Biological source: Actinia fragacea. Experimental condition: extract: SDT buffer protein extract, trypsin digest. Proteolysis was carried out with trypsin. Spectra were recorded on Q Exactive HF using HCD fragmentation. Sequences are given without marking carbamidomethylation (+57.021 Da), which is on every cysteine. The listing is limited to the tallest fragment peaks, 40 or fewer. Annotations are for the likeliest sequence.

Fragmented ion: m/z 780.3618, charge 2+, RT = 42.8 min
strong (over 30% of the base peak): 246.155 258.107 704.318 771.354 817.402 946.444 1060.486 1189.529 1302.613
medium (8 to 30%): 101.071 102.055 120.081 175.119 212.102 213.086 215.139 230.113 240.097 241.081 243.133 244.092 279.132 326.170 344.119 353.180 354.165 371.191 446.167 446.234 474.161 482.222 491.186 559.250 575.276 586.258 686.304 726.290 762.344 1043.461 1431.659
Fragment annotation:
| m/z | ion |
|---|---|
| 771.354 | parent-H2O++ |
| 1060.486 | y9+ |
| 1302.613 | y11+ |
| 817.402 | y7+ |
| 704.318 | y6+ |
| 1189.529 | y10+ |
| 946.444 | y8+ |
| 258.107 | b2+ |
| 246.155 | y2+ |
| 575.276 | y5+ |
| 446.234 | y4+ |
| 240.097 | b2-H2O+ |
| 230.113 | a2+ |
| 726.290 | b6-NH3+ |
| 353.180 | b3-H2O+ |
| 354.165 | b3-NH3+ |
| 371.191 | b3+ |
| 243.133 | internal EL |
| 1043.461 | y9-NH3+ |
| 241.081 | b2-NH3+ |
| 244.092 | internal EN |
| 175.119 | y1+ |
| 101.071 | a1+ |
| 215.139 | internal EL-CO |
| 1431.659 | y12+ |
| 102.055 | imm(E) |
| 482.222 | b4-H2O+ |
| 586.258 | y10-H2O++ |
| 686.304 | y6-H2O+ |
Ranked matches:
  QELENELEEAEAR 0.99
PTMs: none
Elemental formula: C63H102N18O28
Calculated mass: 1558.7111 Da
Explained intensity: 84%
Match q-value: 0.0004
Peptide ends: one end was not made by the enzyme
Order not fixed by the main ion series: A10-E11